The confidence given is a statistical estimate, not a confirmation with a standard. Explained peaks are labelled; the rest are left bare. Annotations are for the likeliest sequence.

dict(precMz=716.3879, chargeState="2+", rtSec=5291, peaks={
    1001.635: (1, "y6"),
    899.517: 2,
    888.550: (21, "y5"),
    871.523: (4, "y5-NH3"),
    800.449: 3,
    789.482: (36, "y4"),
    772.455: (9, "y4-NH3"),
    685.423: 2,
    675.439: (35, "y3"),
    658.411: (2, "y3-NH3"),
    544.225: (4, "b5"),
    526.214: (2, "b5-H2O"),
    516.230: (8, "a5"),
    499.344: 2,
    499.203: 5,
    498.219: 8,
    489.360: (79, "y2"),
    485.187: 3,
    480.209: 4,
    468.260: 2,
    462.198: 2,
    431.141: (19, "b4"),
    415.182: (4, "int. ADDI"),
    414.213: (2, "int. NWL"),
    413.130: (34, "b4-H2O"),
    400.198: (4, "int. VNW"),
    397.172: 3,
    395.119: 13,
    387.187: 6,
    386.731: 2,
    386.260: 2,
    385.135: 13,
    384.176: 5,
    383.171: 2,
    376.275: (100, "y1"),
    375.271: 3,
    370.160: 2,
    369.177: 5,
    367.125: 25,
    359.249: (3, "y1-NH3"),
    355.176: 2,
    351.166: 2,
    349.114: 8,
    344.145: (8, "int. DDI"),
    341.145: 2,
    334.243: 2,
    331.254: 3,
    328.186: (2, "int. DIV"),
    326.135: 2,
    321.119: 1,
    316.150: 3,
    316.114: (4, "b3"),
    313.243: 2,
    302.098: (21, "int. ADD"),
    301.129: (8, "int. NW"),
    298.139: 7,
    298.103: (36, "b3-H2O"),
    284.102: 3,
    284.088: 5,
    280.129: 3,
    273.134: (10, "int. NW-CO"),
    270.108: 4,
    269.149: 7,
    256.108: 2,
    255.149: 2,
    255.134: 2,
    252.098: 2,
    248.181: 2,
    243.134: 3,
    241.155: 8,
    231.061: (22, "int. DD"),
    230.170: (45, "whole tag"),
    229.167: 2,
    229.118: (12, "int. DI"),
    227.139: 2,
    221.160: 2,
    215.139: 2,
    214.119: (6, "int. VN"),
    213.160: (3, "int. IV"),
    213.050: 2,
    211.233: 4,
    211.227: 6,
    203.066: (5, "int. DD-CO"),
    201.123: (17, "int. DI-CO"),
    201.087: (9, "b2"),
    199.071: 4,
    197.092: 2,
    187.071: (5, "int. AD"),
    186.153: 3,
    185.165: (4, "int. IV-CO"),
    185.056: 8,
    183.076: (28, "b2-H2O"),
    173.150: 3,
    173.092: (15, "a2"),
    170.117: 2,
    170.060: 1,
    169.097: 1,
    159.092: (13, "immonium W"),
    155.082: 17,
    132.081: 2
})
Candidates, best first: {"EADDIVNWLK[+229.1629]": 0.99}
Elemental formula: C62[13C]4H103N14[15N]O20
Share of listed intensity explained: 72%
Cleavages seen: 8 of 9
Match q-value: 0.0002
From protein: Protein disulfide-isomerase (P4hb, P09103)
Residues: 123-132
Precursor neutral mass: 1430.761 Da

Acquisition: The sample was sourced from Mus musculus. Recorded for this sample: material: liver. Protease for the digest: trypsin. MS/MS acquired on Q Exactive HF.